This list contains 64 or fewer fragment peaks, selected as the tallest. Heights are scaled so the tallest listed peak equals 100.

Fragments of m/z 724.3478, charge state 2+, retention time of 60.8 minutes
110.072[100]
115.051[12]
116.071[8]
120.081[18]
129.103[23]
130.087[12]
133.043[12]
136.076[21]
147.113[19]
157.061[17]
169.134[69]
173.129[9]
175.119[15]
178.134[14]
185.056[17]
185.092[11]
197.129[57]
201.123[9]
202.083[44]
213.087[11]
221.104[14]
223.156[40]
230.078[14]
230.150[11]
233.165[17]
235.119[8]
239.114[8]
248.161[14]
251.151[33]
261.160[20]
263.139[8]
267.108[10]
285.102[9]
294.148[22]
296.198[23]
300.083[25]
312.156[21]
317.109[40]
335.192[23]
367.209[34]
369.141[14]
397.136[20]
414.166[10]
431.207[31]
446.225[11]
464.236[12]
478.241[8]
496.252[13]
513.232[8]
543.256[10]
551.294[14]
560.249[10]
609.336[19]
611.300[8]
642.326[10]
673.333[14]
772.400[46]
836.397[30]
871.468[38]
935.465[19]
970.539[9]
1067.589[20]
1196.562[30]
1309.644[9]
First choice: SNDPVVYLEHM[Oxidation]K (prob. 0.99)
Modified residues: oxidation on M11
Elemental formula: C63H98N16O21S
Monoisotopic mass: 1446.6813 Da
Matched intensity: 54%
Cleavages seen: 10 of 11
Neutral mass: 1446.681 Da
Residues the ladder does not order: S1-N2
Explained peaks:
110.072[100] = immonium H
115.051[12] = unknown
116.071[8] = unknown
120.081[18] = unknown
129.103[23] = y1-H2O
130.087[12] = y1-NH3
133.043[12] = unknown
136.076[21] = immonium Y
147.113[19] = y1
157.061[17] = unknown
169.134[69] = unknown
173.129[9] = unknown
175.119[15] = unknown
178.134[14] = unknown
185.056[17] = b2-NH3
185.092[11] = unknown
197.129[57] = unknown
201.123[9] = unknown
202.083[44] = b2
213.087[11] = unknown
221.104[14] = unknown
223.156[40] = unknown
230.078[14] = unknown
230.150[11] = y2-CH4SO
233.165[17] = unknown
235.119[8] = unknown
239.114[8] = unknown
248.161[14] = unknown
251.151[33] = unknown
261.160[20] = unknown
263.139[8] = unknown
267.108[10] = unknown
285.102[9] = unknown
294.148[22] = y2
296.198[23] = internal PVV
300.083[25] = b3-NH3
312.156[21] = internal DPV
317.109[40] = b3
335.192[23] = unknown
367.209[34] = y3-CH4SO
369.141[14] = unknown
397.136[20] = b4-NH3
414.166[10] = b4
431.207[31] = y3
446.225[11] = unknown
464.236[12] = unknown
478.241[8] = unknown
496.252[13] = y4-CH4SO
513.232[8] = b5
543.256[10] = internal YLEH
551.294[14] = unknown
560.249[10] = y4
609.336[19] = y5-CH4SO
611.300[8] = unknown
642.326[10] = unknown
673.333[14] = y5
772.400[46] = y6-CH4SO
836.397[30] = y6
871.468[38] = y7-CH4SO
935.465[19] = y7
970.539[9] = y8-CH4SO
1067.589[20] = y9-CH4SO
1196.562[30] = unknown
1309.644[9] = unknown

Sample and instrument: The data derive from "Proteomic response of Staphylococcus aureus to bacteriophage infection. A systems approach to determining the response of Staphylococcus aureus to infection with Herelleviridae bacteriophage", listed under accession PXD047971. Sample: Staphylococcus aureus. Conditions of this sample: strain: SA191REV (sequence type 239); material: cells; medium: LB. The digestion used trypsin. Instrument: Q Exactive HF.